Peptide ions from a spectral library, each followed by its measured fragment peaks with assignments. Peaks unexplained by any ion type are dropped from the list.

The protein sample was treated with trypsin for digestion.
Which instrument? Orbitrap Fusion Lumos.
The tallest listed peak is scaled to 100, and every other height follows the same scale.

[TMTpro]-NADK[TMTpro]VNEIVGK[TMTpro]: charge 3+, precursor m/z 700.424
{305.21, 33} (cleaved tag)
{419.26, 20} (b1)
{451.32, 36} (y1)
{508.34, 100} (y2)
{519.32, 32} (b4 2+)
{568.85, 35} (b5 2+)
{605.32, 43} (b3)
{607.41, 74} (y3)
{625.87, 29} (b6 2+)
{690.39, 96} (b7 2+)
{694.75, 28} (precursor-NH3 3+)
{720.49, 38} (y4)
{746.93, 66} (b8 2+)
{747.98, 26} (y8 2+)
{796.47, 31} (b9 2+)
{824.98, 12} (b10 2+)
{832.49, 5} (y10-NH3 2+)
{841.01, 9} (y10 2+)
{849.54, 15} (y5)
{963.57, 64} (y6)
{1037.63, 6} (b4)
{1062.66, 7} (y7)
{1136.69, 6} (b5)
{1379.77, 10} (b7)
{1492.86, 11} (b8)
{1591.93, 7} (b9)
Estimated probability: 99%

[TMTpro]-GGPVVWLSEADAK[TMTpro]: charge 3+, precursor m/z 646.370
{159.09, 46} (imm W)
{217.08, 4} (int(SE))
{286.15, 4} (int(VW))
{305.21, 6} (cleaved tag)
{369.19, 5} (int(WLS-H2O))
{387.20, 3} (int(WLS))
{419.26, 6} (b2)
{451.32, 45} (y1)
{522.36, 54} (y2)
{587.38, 9} (a4)
{615.38, 55} (b4)
{637.38, 25} (y3)
{686.45, 9} (a5)
{708.42, 18} (y4)
{714.45, 100} (b5)
{837.46, 6} (y5)
{872.53, 4} (a6)
{900.52, 16} (b6)
{924.49, 16} (y6)
Estimated probability: 99%

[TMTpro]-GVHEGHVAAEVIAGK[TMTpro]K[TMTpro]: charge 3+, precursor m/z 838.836
{305.21, 6} (cleaved tag)
{451.32, 23} (y1)
{461.25, 57} (b6 2+)
{461.30, 23} (b2)
{470.83, 16} (y3 2+)
{506.34, 18} (y4 2+)
{510.78, 42} (b7 2+)
{546.30, 48} (b8 2+)
{562.88, 14} (y5 2+)
{570.36, 7} (a3)
{581.82, 35} (b9 2+)
{598.36, 24} (b3)
{612.41, 9} (y6 2+)
{646.34, 100} (b10 2+)
{695.87, 48} (b11 2+)
{727.40, 27} (b4)
{747.98, 12} (y9 2+)
{752.42, 18} (b12 2+)
{784.42, 14} (b5)
{787.94, 12} (b13 2+)
{797.51, 8} (y10 2+)
{832.83, 12} (precursor-H2O 3+)
{883.62, 7} (y2)
{894.55, 9} (y12 2+)
{921.48, 19} (b6)
{940.65, 38} (y3)
{959.07, 12} (y13 2+)
{992.56, 8} (a7)
{1011.68, 43} (y4)
{1020.56, 15} (b7)
{1027.60, 8} (y14 2+)
{1032.60, 16} (b15 2+)
{1124.77, 32} (y5)
{1223.83, 17} (y6)
{1291.67, 13} (b10)
{1390.74, 11} (b11)
{1494.96, 22} (y9)
{1503.82, 11} (b12)
{1574.85, 9} (b13)
Estimated probability: 99%